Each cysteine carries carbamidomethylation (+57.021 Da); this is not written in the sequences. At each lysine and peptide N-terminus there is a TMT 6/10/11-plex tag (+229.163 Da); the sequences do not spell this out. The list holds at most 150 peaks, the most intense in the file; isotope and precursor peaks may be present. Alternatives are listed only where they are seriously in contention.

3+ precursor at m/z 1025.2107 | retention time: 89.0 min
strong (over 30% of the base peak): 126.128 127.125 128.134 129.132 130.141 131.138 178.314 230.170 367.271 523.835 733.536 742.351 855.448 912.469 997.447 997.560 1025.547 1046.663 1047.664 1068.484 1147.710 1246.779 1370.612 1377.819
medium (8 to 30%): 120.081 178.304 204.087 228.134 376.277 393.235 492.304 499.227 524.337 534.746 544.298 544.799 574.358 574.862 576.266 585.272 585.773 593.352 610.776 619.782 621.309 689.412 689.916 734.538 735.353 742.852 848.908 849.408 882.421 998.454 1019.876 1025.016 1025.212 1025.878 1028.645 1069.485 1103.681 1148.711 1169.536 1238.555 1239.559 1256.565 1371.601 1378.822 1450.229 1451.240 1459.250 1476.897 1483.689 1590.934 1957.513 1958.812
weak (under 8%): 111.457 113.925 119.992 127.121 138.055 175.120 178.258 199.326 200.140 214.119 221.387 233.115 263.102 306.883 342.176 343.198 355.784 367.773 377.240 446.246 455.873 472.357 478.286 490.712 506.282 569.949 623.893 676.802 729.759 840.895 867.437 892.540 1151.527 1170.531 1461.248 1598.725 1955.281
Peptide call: FEDNFDATSNLNVMVTPTDKK
Match probability: 0.99
Mods: only the fixed ones
Monoisotopic mass: 3072.6046 Da
Share of listed intensity explained: 58%
Bonds covered: 18 of 20
From protein: Oxygen-evolving enhancer protein 2-1, chloroplastic (PSBP1, Q42029)
Residues: 126-146
Protein's organism: Arabidopsis thaliana
Order taken from the database: P17-D19
Annotated peaks: 120.081: immonium F, 126.128: reporter ion, 127.121: reporter ion, 127.125: reporter ion, 128.134: reporter ion, 129.132: reporter ion, 130.141: reporter ion, 131.138: reporter ion, 200.140: internal-NL-CO, 214.119: internal-NV, 228.134: internal-NL, 230.170: cleaved tag, 263.102: internal-FD, 342.176: internal-NLN, 367.271: y2++, 367.773: y2++ isotope, 376.277: y1, 377.240: b1, 478.286: a2, 506.282: b2, 523.835: y5++, 524.337: y5++ isotope, 574.358: y6++, 574.862: y6++ isotope, 621.309: b3, 623.893: y7++, 689.412: y8++, 689.916: y8++ isotope, 733.536: y2, 734.538: y2 isotope, 735.353: b4, 882.421: b5, 997.447: b6, 998.454: b6 isotope, 1025.212: precursor+++, 1028.645: y5-H2O, 1046.663: y5, 1047.664: y5 isotope, 1068.484: b7, 1069.485: b7 isotope, 1147.710: y6, 1148.711: y6 isotope, 1151.527: b8-H2O, 1169.536: b8, 1170.531: b8 isotope, 1238.555: b9-H2O, 1239.559: b9-H2O isotope, 1246.779: y7, 1256.565: b9, 1370.612: b10, 1377.819: y8, 1378.822: y8 isotope, 1476.897: y9, 1483.689: b11, 1590.934: y10

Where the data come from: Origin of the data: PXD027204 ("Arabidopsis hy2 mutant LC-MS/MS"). Source species: Arabidopsis thaliana. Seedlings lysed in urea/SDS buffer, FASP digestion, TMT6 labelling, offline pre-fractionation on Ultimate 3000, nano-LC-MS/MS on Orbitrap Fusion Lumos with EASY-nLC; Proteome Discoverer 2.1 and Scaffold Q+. Sample conditions: strain: Col-4; material: seedlings; genotype: wild type; medium: half-strength Murashige and Skoog, 1% sucrose, agar; fraction: 5. The proteins had been digested by trypsin. Fragmentation: HCD; instrument: Orbitrap Fusion Lumos.